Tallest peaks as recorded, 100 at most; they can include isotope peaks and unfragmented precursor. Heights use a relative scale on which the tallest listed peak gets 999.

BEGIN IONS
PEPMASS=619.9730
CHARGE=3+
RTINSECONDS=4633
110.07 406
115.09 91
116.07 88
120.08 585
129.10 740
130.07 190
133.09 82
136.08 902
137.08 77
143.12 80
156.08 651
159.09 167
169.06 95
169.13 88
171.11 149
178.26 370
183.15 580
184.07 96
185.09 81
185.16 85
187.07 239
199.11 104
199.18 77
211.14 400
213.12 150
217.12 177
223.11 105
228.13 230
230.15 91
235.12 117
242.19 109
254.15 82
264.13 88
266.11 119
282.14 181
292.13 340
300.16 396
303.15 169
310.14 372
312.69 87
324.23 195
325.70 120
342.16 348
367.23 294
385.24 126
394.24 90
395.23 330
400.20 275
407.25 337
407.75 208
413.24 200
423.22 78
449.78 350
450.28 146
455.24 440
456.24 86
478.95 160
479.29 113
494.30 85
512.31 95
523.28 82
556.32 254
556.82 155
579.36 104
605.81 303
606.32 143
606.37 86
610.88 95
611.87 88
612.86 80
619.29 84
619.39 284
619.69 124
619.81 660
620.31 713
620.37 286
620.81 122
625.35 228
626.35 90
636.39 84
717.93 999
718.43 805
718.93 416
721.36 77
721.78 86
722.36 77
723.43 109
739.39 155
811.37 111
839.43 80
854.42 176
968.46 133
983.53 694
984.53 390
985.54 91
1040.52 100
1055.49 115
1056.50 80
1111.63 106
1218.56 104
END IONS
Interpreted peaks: 156.08 is y1; 342.16 is y2; 455.24 is y3; 625.35 is y5; 739.39 is y6; 854.42 is y7; 968.46 is y8; 1055.49 is y9; 1218.56 is y10; 187.07 is b2; 300.16 is b3; 413.24 is b4; 512.31 is b5; 169.06 is b2-18; 282.14 is b3-18; 395.23 is b4-18; 494.30 is b5-18; 385.24 is a4; 110.07 is immonium H; 136.08 is immonium Y; 159.09 is immonium W; 137.08 is immonium Y 13C; 456.24 is y3 13C; 626.35 is y5 13C; 1056.50 is y9 13C
Peptide: EGLIVQYSNDNGILWH
Confidence in the match: good, 90%
Not ruled out: none close
Modifications: none
Chemical formula: C84H124N22O26
Calculated mass: 1856.9057 Da
Error: -4.6 ppm
Bonds covered: 13 of 15
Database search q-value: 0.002
Organism: Homo sapiens
Precursor neutral mass: 1856.897 Da

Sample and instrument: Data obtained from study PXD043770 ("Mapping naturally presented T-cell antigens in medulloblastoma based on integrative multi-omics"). In terms of species, the sample is from Homo sapiens. No enzymatic digestion preceded the measurement of these peptides. Peptides were fragmented with HCD and the spectra were recorded on Orbitrap Fusion Lumos.